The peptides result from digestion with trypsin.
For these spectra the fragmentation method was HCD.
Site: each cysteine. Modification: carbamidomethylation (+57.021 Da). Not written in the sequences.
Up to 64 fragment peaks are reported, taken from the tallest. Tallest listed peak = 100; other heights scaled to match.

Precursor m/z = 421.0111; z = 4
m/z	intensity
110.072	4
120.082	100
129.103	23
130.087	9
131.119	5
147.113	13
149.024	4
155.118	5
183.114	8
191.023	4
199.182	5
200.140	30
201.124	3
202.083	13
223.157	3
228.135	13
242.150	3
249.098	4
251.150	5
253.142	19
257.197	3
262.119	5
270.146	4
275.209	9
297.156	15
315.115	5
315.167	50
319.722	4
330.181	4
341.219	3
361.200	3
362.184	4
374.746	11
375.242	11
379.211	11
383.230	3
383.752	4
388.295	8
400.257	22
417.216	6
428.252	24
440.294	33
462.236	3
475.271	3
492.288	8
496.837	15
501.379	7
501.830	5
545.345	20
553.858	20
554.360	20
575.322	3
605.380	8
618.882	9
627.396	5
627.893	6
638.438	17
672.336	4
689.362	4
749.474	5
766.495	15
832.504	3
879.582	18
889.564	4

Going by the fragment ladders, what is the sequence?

The precursor at m/z 421.0111, charge 4+, has a neutral mass of 1680.015 Da.

Series: y; read from: C-terminus; start: water plus a proton (19.018):
y1 147.113: +128.095 = K
y2 275.209: +128.096 = K
y3 388.295: +113.086 = L/I
y4 501.379: +113.084 = L/I
y5 638.438: +137.059 = H
y6 766.495: +128.057 = Q
y7 879.582: +113.087 = L/I
Interval from the last y ion to the full peptide (MH+): 801.44 = a stretch that the mass alone does not identify

b ladder, starting at 1.007 for a proton, read from the N-terminus:
b2 201.124: +200.117 = tentatively L/I + S, or T + V, order unknown
b3 315.167: +114.043 = N
b4 428.252: +113.085 = L/I
b5 575.322: +147.070 = F
b6 689.362: +114.040 = N

The complement of y 879.582 lies 113.09 from b 689.362: L/I

These singly charged ions give only part of the sequence: [200.117]NLFNLLQHLLKK. I and L are not distinguished.

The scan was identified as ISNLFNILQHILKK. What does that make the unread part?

- IS: calculated 200.116, observed 200.117
Whole peptide: calculated 1680.009 Da, measured 1680.015.

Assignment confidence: high
Peak assignments: imm. H (110.072) | imm. F (120.082) | y(1)-H2O (129.103) | y(1)-NH3 (130.087) | y(1) (147.113) | b(2)-H2O (183.114) | int(NL-CO) (200.140) | b(2) (201.124) | int(SN) (202.083) | int(HI-CO) (223.157) | int(NL) (228.135) | int(LQ) (242.150) | int(HI) (251.150) | y(2)-H2O (257.197) | int(FN) (262.119) | y(2) (275.209) | b(3)-H2O (297.156) | b(3) (315.167) | y(5)++ (319.722) | int(NIL) (341.219) | y(6)-NH3++ (375.242) | int(LQH) (379.211) | y(6)++ (383.752) | y(3) (388.295) | a(4) (400.257) | b(4) (428.252) | y(7)++ (440.294) | int(SNLF) (462.236) | y(8)++ (496.837) | y(4) (501.379) | y(9)-NH3++ (545.345) | y(9)++ (553.858) | y(9)++ isotope (554.360) | b(5) (575.322) | y(10)-NH3++ (618.882) | y(10)++ (627.396) | y(10)++ isotope (627.893) | y(5) (638.438) | b(6)-NH3 (672.336) | b(6) (689.362) | y(6)-NH3 (749.474) | y(6) (766.495) | y(7) (879.582)